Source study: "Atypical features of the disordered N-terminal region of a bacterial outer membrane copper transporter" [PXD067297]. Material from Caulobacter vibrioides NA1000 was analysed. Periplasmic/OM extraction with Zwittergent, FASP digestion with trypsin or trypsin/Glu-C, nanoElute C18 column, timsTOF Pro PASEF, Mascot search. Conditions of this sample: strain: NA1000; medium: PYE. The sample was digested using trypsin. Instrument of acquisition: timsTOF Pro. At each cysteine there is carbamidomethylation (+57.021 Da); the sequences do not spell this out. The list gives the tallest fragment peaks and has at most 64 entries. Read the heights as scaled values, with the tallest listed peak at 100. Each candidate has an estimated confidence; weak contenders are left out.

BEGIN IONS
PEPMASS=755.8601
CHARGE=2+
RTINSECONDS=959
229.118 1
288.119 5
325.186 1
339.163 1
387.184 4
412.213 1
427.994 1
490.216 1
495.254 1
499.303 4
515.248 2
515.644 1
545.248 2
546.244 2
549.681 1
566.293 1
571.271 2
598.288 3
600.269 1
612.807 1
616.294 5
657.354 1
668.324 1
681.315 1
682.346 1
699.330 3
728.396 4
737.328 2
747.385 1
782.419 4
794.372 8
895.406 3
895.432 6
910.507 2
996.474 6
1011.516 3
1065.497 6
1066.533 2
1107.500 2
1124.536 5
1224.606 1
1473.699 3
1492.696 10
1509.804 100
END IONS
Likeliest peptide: TGEVQTTGGNANSFK
Est. probability: 99%
Modified residues: none | Elemental formula: C62H99N19O25 | Monoisotopic mass: 1509.7059 Da | Matched intensity: 24% | Cleavages seen: 7 of 14 | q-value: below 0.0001 | Source protein: TadG-related pilus assembly protein CpaJ (cpaJ, A0A0H3CC41) | Residues: 73-87 | Protein's organism: Caulobacter vibrioides
Ions assigned: 495.254 [y4] | 566.293 [y5] | 794.372 [y8] | 895.432 [y9] | 996.474 [y10] | 1124.536 [y11] | 288.119 [b3] | 387.184 [b4] | 515.248 [b5] | 616.294 [b6] | 1107.500 [y11-NH3] | 668.324 [y13-NH3²⁺] | 598.288 [b6-H2O] | 699.330 [b7-H2O]